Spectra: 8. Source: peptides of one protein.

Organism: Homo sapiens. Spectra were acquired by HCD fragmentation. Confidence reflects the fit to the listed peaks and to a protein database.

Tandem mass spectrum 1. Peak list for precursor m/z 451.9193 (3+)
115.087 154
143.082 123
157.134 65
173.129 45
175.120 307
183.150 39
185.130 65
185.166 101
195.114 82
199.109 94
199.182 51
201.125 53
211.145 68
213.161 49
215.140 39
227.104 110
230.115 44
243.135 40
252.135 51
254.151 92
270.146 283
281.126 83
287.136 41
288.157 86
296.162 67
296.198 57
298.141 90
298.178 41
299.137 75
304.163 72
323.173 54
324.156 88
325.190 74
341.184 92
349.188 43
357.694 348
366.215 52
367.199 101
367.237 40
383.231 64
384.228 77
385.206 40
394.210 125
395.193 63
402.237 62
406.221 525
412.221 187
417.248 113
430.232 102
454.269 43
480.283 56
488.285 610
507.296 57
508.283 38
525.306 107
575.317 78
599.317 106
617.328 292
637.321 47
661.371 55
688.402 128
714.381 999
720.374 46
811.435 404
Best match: AASSLIPPEAIER
Match confidence: high
Assigned peaks: 115.087: a2, 143.082: b2, 157.134: AI-CO internal, 173.129: SL-CO internal, 175.120: y1, 183.150: IP-CO internal, 185.130: AI internal, 195.114: PP internal, 199.109: PE-CO internal, 201.125: SL internal, 211.145: IP internal, 215.140: IE-CO internal, 227.104: PE internal, 230.115: b3, 243.135: IE internal, 270.146: SSL-H2O internal, 287.136: y2-NH3, 288.157: SSL internal, 298.141: PEA internal, 299.137: b4-H2O, 304.163: y2, 324.156: PPE internal, 357.694: y6²⁺, 395.193: PPEA internal, 402.237: a5, 406.221: y7²⁺, 412.221: b5-H2O, 417.248: y3, 430.232: b5, 488.285: y4, 508.283: PPEAI internal, 525.306: b6-H2O, 599.317: y5-H2O, 617.328: y5, 637.321: PPEAIE internal, 714.381: y6, 811.435: y7

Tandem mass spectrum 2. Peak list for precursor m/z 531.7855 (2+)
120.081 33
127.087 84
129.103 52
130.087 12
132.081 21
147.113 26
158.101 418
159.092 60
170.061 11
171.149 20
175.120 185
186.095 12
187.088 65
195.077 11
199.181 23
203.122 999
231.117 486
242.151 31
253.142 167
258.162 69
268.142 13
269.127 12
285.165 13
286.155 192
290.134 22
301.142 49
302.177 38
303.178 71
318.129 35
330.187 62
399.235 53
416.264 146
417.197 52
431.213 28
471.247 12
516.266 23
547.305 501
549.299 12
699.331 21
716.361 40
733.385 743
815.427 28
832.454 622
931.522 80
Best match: MVVWMLQR
Match confidence: high
Assigned peaks: 159.092: immonium W, 175.120: y1, 203.122: a2, 231.117: b2, 242.151: LQ internal, 286.155: y2-NH3, 290.134: WM-CO internal, 303.178: y2, 318.129: WM internal, 330.187: b3, 399.235: y3-NH3, 416.264: y3, 417.197: VWM internal, 431.213: WML internal, 516.266: b4, 547.305: y4, 716.361: y5-NH3, 733.385: y5, 815.427: y6-NH3, 832.454: y6, 931.522: y7

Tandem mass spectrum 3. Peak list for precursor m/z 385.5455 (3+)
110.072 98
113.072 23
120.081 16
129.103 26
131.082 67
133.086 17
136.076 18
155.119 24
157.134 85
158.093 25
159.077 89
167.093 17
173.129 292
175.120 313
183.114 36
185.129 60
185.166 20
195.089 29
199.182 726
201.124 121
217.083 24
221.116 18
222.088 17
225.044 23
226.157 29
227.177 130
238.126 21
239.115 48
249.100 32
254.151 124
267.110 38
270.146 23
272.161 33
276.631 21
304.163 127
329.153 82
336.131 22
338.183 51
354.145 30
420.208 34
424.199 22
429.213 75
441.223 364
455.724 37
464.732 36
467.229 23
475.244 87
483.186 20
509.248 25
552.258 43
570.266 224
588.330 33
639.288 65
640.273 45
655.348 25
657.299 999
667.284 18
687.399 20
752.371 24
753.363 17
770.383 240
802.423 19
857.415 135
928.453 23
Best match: LLASLSEHER
Match confidence: high
Assigned peaks: 110.072: immonium H, 131.082: AS-CO internal, 157.134: LA-CO internal, 158.093: y1-NH3, 159.077: AS internal, 173.129: SL-CO internal, 175.120: y1, 183.114: SL-H2O internal, 185.129: LA internal, 199.182: a2, 201.124: SL internal, 217.083: SE internal, 221.116: y3²⁺, 227.177: b2, 239.115: EH-CO internal, 249.100: EH-H2O internal, 254.151: LAS-H2O internal, 267.110: EH internal, 272.161: LAS internal, 276.631: y4-H2O²⁺, 304.163: y2, 329.153: y5²⁺, 336.131: SEH-H2O internal, 354.145: SEH internal, 420.208: y7-H2O²⁺, 424.199: y3-NH3, 429.213: y7²⁺, 441.223: y3, 455.724: y8-H2O²⁺, 464.732: y8²⁺, 467.229: LSEH internal, 483.186: SEHE internal, 552.258: y4-H2O, 570.266: y4, 639.288: y5-H2O, 640.273: y5-NH3, 657.299: y5, 752.371: y6-H2O, 753.363: y6-NH3, 770.383: y6, 857.415: y7, 928.453: y8

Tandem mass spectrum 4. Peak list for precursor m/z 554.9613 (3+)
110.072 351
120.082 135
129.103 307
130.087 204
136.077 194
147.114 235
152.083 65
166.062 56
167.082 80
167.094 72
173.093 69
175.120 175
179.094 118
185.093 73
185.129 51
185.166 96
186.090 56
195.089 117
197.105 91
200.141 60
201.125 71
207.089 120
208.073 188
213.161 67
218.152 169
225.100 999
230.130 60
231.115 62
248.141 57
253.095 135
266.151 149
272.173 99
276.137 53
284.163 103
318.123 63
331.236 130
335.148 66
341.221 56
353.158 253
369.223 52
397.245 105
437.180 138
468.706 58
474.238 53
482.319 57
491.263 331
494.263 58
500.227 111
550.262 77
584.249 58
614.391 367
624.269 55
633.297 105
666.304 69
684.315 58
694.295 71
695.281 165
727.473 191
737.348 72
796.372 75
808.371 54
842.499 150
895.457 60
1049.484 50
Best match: SHQFPSHDLPSVLAK
Match confidence: high
Assigned peaks: 110.072: immonium H, 120.082: immonium F, 129.103: y1-H2O, 130.087: y1-NH3, 147.114: y1, 167.082: PS-H2O internal, 185.093: PS internal, 185.129: LA internal, 185.166: VL-CO internal, 197.105: a2, 200.141: y2-H2O, 201.125: y2-NH3, 207.089: b2-H2O, 213.161: VL internal, 218.152: y2, 225.100: b2, 248.141: QF-CO internal, 253.095: HD internal, 266.151: PSV-H2O internal, 276.137: QF internal, 284.163: PSV internal, 331.236: y3, 335.148: b3-H2O, 353.158: b3, 397.245: LPSV internal, 437.180: PSHD internal, 468.706: b8²⁺, 500.227: b4, 550.262: PSHDL internal, 614.391: y6, 666.304: b6-H2O, 684.315: b6, 727.473: y7, 842.499: y8, 1049.484: b9

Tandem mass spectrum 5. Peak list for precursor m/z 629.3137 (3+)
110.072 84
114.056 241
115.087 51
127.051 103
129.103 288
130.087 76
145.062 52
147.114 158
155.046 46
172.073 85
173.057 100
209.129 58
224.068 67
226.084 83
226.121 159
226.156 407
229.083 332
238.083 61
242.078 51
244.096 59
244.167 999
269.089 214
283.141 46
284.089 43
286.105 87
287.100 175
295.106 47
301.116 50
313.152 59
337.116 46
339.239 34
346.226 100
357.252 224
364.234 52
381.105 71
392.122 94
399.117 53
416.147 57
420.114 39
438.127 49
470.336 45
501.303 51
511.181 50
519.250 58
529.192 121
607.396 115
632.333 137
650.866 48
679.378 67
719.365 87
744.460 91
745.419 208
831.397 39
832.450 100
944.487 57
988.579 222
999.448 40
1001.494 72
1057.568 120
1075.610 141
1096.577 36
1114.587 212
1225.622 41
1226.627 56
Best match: [Acetyl]-ADGNEGPQSPFHHILPK
Match confidence: high
Assigned peaks: 110.072: immonium H, 114.056: b1, 129.103: y1-H2O, 130.087: y1-NH3, 145.062: DG-CO internal, 147.114: y1, 172.073: GN internal, 173.057: DG internal, 226.084: NE-H2O internal, 226.121: PQ internal, 226.156: y2-H2O, 229.083: b2, 244.096: NE internal, 244.167: y2, 283.141: GPQ internal, 286.105: b3, 287.100: DGN internal, 301.116: GNE internal, 313.152: PQS internal, 339.239: y3-H2O, 357.252: y3, 364.234: HIL internal, 416.147: DGNE internal, 470.336: y4, 511.181: b5-H2O, 519.250: PFHH internal, 529.192: b5, 607.396: y5, 632.333: PFHHI internal, 650.866: y11²⁺, 679.378: y12²⁺, 744.460: y6, 745.419: PFHHIL internal, 988.579: y8, 1075.610: y9

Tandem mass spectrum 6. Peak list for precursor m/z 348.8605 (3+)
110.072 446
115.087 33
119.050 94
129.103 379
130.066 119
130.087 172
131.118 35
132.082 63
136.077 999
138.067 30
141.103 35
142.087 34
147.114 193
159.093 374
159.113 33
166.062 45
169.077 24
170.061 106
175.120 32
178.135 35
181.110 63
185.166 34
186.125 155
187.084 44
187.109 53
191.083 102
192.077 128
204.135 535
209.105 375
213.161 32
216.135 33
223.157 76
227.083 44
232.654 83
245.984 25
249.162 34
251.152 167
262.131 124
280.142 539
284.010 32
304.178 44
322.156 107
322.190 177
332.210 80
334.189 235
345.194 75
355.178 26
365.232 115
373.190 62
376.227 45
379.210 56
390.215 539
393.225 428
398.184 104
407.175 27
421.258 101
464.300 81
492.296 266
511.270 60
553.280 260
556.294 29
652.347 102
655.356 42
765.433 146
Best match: AAHLVYWGK
Match confidence: fairly high
Assigned peaks: 110.072: immonium H, 115.087: a2, 129.103: y1-H2O, 130.087: y1-NH3, 136.077: immonium Y, 147.114: y1, 159.093: immonium W, 181.110: AH-CO internal, 185.166: LV-CO internal, 186.125: y2-H2O, 187.109: y2-NH3, 204.135: y2, 209.105: AH internal, 213.161: LV internal, 223.157: HL-CO internal, 251.152: HL internal, 262.131: b3-H2O, 280.142: b3, 322.190: AHL internal, 365.232: a4, 373.190: y3-NH3, 376.227: LVY internal, 390.215: y3, 393.225: b4, 407.175: YWG internal, 421.258: AHLV internal, 464.300: a5, 492.296: b5, 553.280: y4, 652.347: y5, 655.356: b6, 765.433: y6

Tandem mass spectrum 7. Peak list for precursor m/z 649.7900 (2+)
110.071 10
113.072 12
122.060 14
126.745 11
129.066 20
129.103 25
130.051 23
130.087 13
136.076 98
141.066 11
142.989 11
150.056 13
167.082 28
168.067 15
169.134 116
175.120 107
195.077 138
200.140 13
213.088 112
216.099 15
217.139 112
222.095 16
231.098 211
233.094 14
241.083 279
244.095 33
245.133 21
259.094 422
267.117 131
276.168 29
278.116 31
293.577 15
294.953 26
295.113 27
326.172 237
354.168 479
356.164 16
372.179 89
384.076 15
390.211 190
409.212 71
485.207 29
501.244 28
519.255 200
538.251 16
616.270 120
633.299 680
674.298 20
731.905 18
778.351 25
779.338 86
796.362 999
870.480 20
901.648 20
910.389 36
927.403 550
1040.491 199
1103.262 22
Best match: EEIMYNENTR
Match confidence: high
Assigned peaks: 136.076: immonium Y, 175.120: y1, 216.099: NT internal, 217.139: IM-CO internal, 231.098: a2, 241.083: b2-H2O, 244.095: NE internal, 245.133: IM internal, 259.094: b2, 267.117: MY-CO internal, 276.168: y2, 278.116: YN internal, 295.113: MY internal, 354.168: b3-H2O, 372.179: b3, 390.211: y3, 485.207: b4-H2O, 501.244: y4-H2O, 519.255: y4, 616.270: y5-NH3, 633.299: y5, 778.351: y6-H2O, 779.338: y6-NH3, 796.362: y6, 927.403: y7, 1040.491: y8

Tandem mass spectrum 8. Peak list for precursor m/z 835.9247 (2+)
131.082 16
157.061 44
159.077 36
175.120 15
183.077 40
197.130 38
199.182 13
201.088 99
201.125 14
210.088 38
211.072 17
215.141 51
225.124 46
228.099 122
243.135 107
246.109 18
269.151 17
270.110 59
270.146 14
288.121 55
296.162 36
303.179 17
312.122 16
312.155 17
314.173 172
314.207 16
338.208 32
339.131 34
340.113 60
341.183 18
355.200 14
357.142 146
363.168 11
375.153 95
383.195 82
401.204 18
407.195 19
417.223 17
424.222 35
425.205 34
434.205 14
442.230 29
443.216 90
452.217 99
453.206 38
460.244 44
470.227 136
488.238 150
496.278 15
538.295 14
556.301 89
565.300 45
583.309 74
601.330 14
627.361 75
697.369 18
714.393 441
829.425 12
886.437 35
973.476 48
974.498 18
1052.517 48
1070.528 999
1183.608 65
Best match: SSAELLPSGDSPLNQR
Match confidence: high
Assigned peaks: 131.082: SA-CO internal, 157.061: b2-H2O, 159.077: SA internal, 175.120: y1, 183.077: AE-H2O internal, 201.088: AE internal, 215.141: EL-CO internal, 225.124: EL-H2O internal, 228.099: b3-H2O, 243.135: EL internal, 246.109: b3, 270.110: SAE-H2O internal, 288.121: SAE internal, 296.162: AEL-H2O internal, 303.179: y2, 314.173: AEL internal, 355.200: LPSG internal, 357.142: b4-H2O, 375.153: b4, 401.204: SAEL internal, 417.223: y3, 460.244: a5, 470.227: b5-H2O, 488.238: b5, 583.309: b6-H2O, 627.361: y5, 697.369: y6-NH3, 714.393: y6, 829.425: y7, 886.437: y8, 973.476: y9, 1052.517: y10-H2O, 1070.528: y10, 1183.608: y11

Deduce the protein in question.
GATOR1 complex protein NPRL3 (NPRL3, Q12980).

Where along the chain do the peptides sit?
ADGNEGPQSPFHHILPK (181-197), AASSLIPPEAIER (238-250), AAHLVYWGK (313-321), SHQFPSHDLPSVLAK (353-367), MVVWMLQR (393-400), SSAELLPSGDSPLNQR (466-481), LLASLSEHER (486-495), EEIMYNENTR (527-536).

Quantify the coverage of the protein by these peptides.
98 of 569 residues covered (17%).